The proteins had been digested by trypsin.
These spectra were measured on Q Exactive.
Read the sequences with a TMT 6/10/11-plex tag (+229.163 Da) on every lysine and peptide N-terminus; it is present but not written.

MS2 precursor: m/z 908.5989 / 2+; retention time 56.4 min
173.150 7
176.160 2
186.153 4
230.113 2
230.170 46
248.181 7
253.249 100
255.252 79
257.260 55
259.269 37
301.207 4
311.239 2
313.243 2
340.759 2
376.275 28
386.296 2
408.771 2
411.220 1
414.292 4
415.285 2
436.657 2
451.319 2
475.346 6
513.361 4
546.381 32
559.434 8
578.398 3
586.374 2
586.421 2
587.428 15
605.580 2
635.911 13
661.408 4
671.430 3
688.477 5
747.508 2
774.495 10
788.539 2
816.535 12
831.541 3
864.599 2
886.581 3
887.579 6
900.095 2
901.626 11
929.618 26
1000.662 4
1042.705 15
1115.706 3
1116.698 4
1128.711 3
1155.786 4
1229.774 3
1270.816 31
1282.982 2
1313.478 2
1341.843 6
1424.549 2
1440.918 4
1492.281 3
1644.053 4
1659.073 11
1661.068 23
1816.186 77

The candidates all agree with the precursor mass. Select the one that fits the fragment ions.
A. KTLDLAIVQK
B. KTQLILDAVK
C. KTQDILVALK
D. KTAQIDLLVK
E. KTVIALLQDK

(B)

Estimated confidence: 0.99
Labelled peaks:
230.170 whole tag
376.275 y1
475.346 y2
546.381 y3
559.434 a1
578.398 b6^2
587.428 b1
635.911 b7^2
661.408 y4
671.430 b8^2
688.477 b2
774.495 y5
788.539 a3
816.535 b3
887.579 y6
901.626 a4
929.618 b4
1000.662 y7
1042.705 b5
1128.711 y8
1155.786 b6
1229.774 y9
1270.816 b7
1341.843 b8
1440.918 b9
1816.186 parent